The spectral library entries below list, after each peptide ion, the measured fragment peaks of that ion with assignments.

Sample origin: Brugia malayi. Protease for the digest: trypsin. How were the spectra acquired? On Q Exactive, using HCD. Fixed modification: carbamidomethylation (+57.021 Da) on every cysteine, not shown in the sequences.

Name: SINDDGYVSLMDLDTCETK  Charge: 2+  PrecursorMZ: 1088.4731
104.053|92(immonium M) 119.081|87 120.080|80 129.102|230(y1-H2O) 130.086|185(y1-NH3) 133.043|121(immonium C(cam)) 136.075|606(immonium Y) 147.112|139(y1) 171.076|78 173.128|1000(a2)
187.107|104(internal-VS) 193.096|157(internal-GY-CO) 195.039|75 201.122|582(b2) 202.081|80(internal-ND-CO) 213.050|88 221.091|80(internal-GY) 228.133|95(internal-IN) 230.076|264(internal-ND) 230.149|77(y2-H2O)
247.073|140(internal-MD) 248.159|300(y2) 262.084|121(internal-TC) 268.091|71 270.071|73 288.082|110(internal-DDG) 290.079|149(internal-CE) 291.169|172 310.065|72 327.092|77
344.143|73(internal-DLD) 345.102|184(internal-NDD) 359.189|170(y3-H2O) 360.157|121(internal-LMD) 385.097|86 391.125|106(internal-TCE) 402.123|87(internal-NDDG) 405.138|91 430.191|94(b4) 447.189|99(internal-SLMD)
520.165|127 537.192|78 537.231|203(y4) 565.186|102 567.203|90 584.228|117(b6-H2O) 638.279|256(y5) 664.253|79 719.297|75 730.262|77
747.289|146(b7-H2O) 753.304|204(y6) 765.297|88(b7) 846.359|118(b8-H2O) 864.371|89(b8) 866.388|192(y7) 981.414|337(y8) 988.410|98(y17++) 1079.463|71(parent-H2O++) 1112.457|471(y9)
1225.535|248(y10) 1312.571|818(y11) 1411.637|361(y12) 1631.712|78(y14)
ID confidence: 99%

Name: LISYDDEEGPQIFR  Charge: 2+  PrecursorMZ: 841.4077
101.071|140(immonium Q) 102.055|37(immonium E) 112.087|34(immonium R-NH3) 115.087|129 116.071|50 119.049|36 120.081|155(immonium F) 127.087|59(internal-GP-CO) 129.066|47 129.103|43
130.087|34 136.076|431(immonium Y) 147.113|41 155.081|75(internal-GP) 158.092|48(y1-NH3) 172.108|46 175.119|302(y1) 178.087|56 183.113|52(internal-IS-H2O) 185.056|36
190.098|47 199.181|1000(a2) 201.123|84(internal-IS) 203.066|37(internal-DD-CO) 217.082|47(internal-DE-CO) 223.108|535(internal-SY-CO) 226.119|228(internal-PQ) 227.175|359(b2) 228.134|33 229.119|35
231.061|55(internal-DD) 233.165|50 241.082|45 245.077|42(internal-DE) 251.102|122(internal-SY) 279.098|50(internal-YD) 283.140|116(internal-GPQ) 294.182|34 296.197|91(b3-H2O) 305.161|56(y2-NH3)
314.207|107(b3) 322.188|292(y2) 339.203|38(internal-PQI) 360.103|44(internal-DDE) 366.130|67(internal-SYD) 394.124|40(internal-YDD) 396.224|41(internal-GPQI) 412.182|39(internal-EGPQ) 435.272|106(y3) 479.213|35(internal-ISYD)
481.156|47(internal-SYDD) 660.383|198(y5) 700.376|41(y6-NH3) 717.404|580(y6) 728.323|55(y12++) 728.824|68(y12++ isotope) 832.400|68(parent-H2O++) 846.446|257(y7) 957.471|44(y8-H2O) 975.490|180(y8)
1090.518|187(y9) 1205.543|267(y10) 1368.607|103(y11) 1455.640|422(y12)
ID confidence: 99%

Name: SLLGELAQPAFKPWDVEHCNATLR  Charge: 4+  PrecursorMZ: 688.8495
101.071|69(immonium Q) 102.055|71(immonium E) 110.071|146(immonium H) 120.080|191(immonium F) 125.071|40 128.107|55 129.102|392 136.075|37 141.102|118(internal-PA-CO) 143.117|37(internal-LG-CO)
157.133|44(internal-LA-CO) 159.076|51(internal-GE-CO) 159.091|46(immonium W) 169.096|251(internal-PA) 171.112|104(internal-LG) 173.128|1000(a2) 175.118|81(y1) 183.076|39 185.128|55(internal-LA) 187.070|152(internal-GE)
197.128|39(internal-TL-H2O) 199.180|31 200.102|65(internal-AQ) 201.123|401(b2) 208.107|36 215.138|60(internal-TL) 243.133|44(internal-EL) 256.143|42(internal-PW-CO) 272.159|42 276.169|108(internal-FK)
284.138|42(internal-PW) 300.154|260(internal-LGE) 313.185|30(internal-LAQ) 314.206|44(b3) 316.164|81(internal-PAF) 371.191|66(internal-GELA) 399.164|92(internal-PWD) 436.212|47(y7++) 444.258|48(internal-PAFK) 574.329|51(y5)
639.071|29 639.322|35 647.650|88(y16+++) 684.663|62 714.012|35(y18+++) 714.349|64(y18+++ isotope) 734.358|83(y6) 749.345|97(y12++) 751.708|67(y19+++) 752.043|110(y19+++ isotope)
794.722|46(y20+++) 813.393|36(y13++) 813.730|197(y21+++) 813.896|41(y13++ isotope) 851.426|124(y22+++) 851.758|239(y22+++ isotope) 871.417|84(y7) 970.972|224(y16++) 1000.459|47(y8) 1026.493|43(y17-NH3++)
1070.523|35(y18++) 1099.526|49(y9) 1214.552|29(y10) 1497.683|117(y12)
ID confidence: 99%